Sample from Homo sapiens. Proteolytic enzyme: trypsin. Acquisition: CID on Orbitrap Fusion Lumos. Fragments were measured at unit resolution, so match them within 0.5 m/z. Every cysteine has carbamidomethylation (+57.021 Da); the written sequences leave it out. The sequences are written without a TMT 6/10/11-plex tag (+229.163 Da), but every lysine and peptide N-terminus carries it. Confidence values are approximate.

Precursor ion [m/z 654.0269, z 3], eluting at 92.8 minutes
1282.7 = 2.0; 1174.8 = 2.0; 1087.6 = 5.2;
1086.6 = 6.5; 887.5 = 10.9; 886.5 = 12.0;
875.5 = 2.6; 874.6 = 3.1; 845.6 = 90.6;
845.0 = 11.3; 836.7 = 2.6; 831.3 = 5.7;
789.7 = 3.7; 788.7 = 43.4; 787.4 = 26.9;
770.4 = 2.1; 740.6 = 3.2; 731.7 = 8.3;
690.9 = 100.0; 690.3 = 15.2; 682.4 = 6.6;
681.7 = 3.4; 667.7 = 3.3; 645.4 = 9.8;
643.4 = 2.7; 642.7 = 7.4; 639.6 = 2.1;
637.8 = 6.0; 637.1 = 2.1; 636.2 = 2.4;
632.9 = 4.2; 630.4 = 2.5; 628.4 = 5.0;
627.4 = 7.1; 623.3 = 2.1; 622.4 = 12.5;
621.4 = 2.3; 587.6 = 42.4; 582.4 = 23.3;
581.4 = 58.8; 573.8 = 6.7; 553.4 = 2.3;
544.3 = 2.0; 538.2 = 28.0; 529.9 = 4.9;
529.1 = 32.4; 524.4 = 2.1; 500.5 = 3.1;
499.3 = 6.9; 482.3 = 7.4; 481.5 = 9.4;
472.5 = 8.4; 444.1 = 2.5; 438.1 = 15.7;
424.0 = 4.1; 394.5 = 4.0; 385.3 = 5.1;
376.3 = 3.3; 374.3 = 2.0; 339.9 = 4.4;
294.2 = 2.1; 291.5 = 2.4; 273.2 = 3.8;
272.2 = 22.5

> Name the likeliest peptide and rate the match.
1. DHVPPVSLVCQNIPR: firm

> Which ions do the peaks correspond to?
- b3, 581.4
- b12++, 788.7
- b9++, 587.6
- b8-H2O++, 529.1
- b8++, 538.2
- y6, 787.4
- b3 M+1, 582.4
- y2, 272.2
- b6++, 438.1
- y12++, 690.3
- y7, 886.5
- b13++, 845.0
- b7++, 481.5
- b7-H2O++, 472.5
- b11++, 731.7
- y5, 627.4
- y4, 499.3
- y9, 1086.6
- y9 M+1, 1087.6
- y3, 385.3
- b6, 874.6
- a3, 553.4
- y6-NH3, 770.4
- y11, 1282.7